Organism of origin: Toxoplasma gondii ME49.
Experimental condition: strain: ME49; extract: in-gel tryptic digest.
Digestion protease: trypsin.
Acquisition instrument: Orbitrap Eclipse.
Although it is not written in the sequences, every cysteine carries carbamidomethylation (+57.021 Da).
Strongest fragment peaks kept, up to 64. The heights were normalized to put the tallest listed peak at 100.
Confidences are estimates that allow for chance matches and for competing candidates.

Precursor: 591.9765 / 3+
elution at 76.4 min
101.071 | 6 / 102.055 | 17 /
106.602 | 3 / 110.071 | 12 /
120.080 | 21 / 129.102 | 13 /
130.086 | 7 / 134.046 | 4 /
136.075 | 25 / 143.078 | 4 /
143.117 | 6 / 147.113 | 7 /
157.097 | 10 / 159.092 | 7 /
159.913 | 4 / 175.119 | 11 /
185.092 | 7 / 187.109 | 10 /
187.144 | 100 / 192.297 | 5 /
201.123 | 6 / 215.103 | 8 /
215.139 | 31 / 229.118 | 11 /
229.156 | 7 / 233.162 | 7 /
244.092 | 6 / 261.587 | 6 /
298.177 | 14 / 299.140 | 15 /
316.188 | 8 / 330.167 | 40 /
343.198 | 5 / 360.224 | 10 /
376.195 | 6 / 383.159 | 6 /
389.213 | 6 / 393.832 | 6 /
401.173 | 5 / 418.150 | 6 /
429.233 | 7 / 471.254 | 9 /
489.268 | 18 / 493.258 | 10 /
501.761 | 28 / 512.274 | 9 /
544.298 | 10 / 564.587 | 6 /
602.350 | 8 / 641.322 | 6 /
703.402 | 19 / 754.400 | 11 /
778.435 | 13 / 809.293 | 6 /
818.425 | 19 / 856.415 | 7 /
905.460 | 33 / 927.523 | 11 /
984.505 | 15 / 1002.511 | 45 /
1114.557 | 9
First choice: TITLDVEPSDTIENVK, near certain, 99%
Theoretical neutral mass: 1772.9044 Da; Residues the ladder does not order: T1-I2, L4-D5, V6-E7, N14-V15
Annotation:
101.071 | 6 [?] / 102.055 | 17 [imm E] /
106.602 | 3 [?] / 110.071 | 12 [?] /
120.080 | 21 [?] / 129.102 | 13 [y(1)-H2O] /
130.086 | 7 [y(1)-NH3] / 134.046 | 4 [?] /
136.075 | 25 [?] / 143.078 | 4 [?] /
143.117 | 6 [?] / 147.113 | 7 [y(1)] /
157.097 | 10 [int PS-CO] / 159.092 | 7 [?] /
159.913 | 4 [?] / 175.119 | 11 [?] /
185.092 | 7 [int PS] / 187.109 | 10 [int DV-CO] /
187.144 | 100 [a(2)] / 192.297 | 5 [?] /
201.123 | 6 [int LD-CO] / 215.103 | 8 [int DV] /
215.139 | 31 [b(2)] / 229.118 | 11 [int LD] /
229.156 | 7 [y(2)-NH3] / 233.162 | 7 [?] /
244.092 | 6 [int EN] / 261.587 | 6 [?] /
298.177 | 14 [b(3)-H2O] / 299.140 | 15 [?] /
316.188 | 8 [b(3)] / 330.167 | 40 [int TLD] /
343.198 | 5 [y(3)-NH3] / 360.224 | 10 [y(3)] /
376.195 | 6 [?] / 383.159 | 6 [?] /
389.213 | 6 [?] / 393.832 | 6 [?] /
401.173 | 5 [?] / 418.150 | 6 [?] /
429.233 | 7 [int TLDV] / 471.254 | 9 [y(4)-H2O] /
489.268 | 18 [y(4)] / 493.258 | 10 [?] /
501.761 | 28 [y(9)^2] / 512.274 | 9 [?] /
544.298 | 10 [b(5)] / 564.587 | 6 [?] /
602.350 | 8 [y(5)] / 641.322 | 6 [?] /
703.402 | 19 [y(6)] / 754.400 | 11 [b(7)-H2O] /
778.435 | 13 [?] / 809.293 | 6 [?] /
818.425 | 19 [y(7)] / 856.415 | 7 [?] /
905.460 | 33 [y(8)] / 927.523 | 11 [?] /
984.505 | 15 [y(9)-H2O] / 1002.511 | 45 [y(9)] /
1114.557 | 9 [?]